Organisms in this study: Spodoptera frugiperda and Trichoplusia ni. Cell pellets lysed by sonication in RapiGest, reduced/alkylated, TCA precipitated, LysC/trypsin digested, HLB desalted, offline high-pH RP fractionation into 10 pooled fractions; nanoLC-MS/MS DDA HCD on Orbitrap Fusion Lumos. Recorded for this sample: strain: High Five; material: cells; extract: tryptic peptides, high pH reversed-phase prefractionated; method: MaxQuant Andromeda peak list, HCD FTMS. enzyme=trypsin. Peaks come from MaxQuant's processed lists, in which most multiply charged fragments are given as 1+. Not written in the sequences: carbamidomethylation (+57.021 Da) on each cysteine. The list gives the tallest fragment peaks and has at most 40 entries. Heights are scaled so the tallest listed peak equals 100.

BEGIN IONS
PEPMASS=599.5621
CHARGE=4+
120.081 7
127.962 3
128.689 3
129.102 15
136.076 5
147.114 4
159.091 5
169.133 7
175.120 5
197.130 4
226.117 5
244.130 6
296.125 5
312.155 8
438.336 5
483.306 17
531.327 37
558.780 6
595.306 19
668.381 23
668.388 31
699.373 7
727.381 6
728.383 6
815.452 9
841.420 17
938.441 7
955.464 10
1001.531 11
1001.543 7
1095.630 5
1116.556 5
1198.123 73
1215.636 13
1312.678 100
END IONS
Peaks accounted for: 175.12 [y1]; 531.33 [y5]; 668.38 [y6]; 815.45 [y7]; 1001.53 [y8]; 1116.56 [y9]; 558.78 [y9^2]; 1215.64 [y10]; 1312.68 [y11]; 483.31 [b5]; 727.38 [b7]; 841.42 [b8]; 955.46 [b9]; 938.44 [b9-17]; 595.31 [parent-17^4]; 1198.12 [parent^2]; 169.13 [internal-PV-28]; 197.13 [internal-PV]; 312.16 [internal-PVD]; 120.08 [Imm-F]; 159.09 [Imm-W]
Top candidate: RGVGLDENNKPVDWFHGVISR
Match confidence: confident, 99%
Modifications: none
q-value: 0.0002
From protein: SH2 domain-containing protein 4A-like (LOC113497695, A0A7E5VXX2)
Location: 323-343
Organism: Trichoplusia ni